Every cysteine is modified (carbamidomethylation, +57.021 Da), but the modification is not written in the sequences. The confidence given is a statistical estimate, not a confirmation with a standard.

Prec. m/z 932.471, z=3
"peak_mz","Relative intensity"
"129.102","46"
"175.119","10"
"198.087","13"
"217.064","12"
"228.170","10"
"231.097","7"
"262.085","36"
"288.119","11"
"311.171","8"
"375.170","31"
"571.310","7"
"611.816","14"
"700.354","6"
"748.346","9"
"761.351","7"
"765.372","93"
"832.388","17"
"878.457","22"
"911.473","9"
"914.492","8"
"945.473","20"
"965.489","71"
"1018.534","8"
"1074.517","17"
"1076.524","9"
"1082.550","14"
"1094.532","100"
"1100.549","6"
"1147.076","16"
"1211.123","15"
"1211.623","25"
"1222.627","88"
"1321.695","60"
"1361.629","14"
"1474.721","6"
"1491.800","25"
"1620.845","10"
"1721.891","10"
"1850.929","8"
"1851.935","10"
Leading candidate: M[+15.9949]NIKEEAIETEGIVKESLPNTMFR
Est. probability: 0.99
Next best: none found
Formula: C120H199N31O41S2
Share of listed intensity explained: 89%
Residues the ladder does not order: M1-N2, P19-F23
Fragment assignments: 1094.532 is y9+; 765.372 is y6+; 1222.627 is y10+; 965.489 is y8+; 1321.695 is y11+; 262.085 is b2+; 375.170 is b3+; 1211.623 is y21++ 13C; 1491.800 is y13+; 878.457 is y7+; 945.473 is b8+; 1074.517 is b9+; 832.388 is b7+; 1147.076 is y20++; 1211.123 is y21++; 1082.550 is y19++; 611.816 is y10++; 1361.629 is b12+; 198.087 is b2-CH4SO+; 288.119 is int(TEG); 1620.845 is y14+; 228.170 is int(VK); 1721.891 is y15+; 175.119 is y1+; 1851.935 is y16+ 13C; 1076.524 is y9-H2O+; 748.346 is y6-NH3+; 311.171 is b3-CH4SO+; 1850.929 is y16+; 231.097 is int(ET); 761.351 is b6+; 1474.721 is b13+

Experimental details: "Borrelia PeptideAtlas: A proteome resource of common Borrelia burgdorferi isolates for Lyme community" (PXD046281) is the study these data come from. Source species: Borreliella burgdorferi. Experimental condition: run type: fraction series; strain: B31-5A4; extract: total proteome, high pH reversed-phase fractionation; fraction: fraction 3.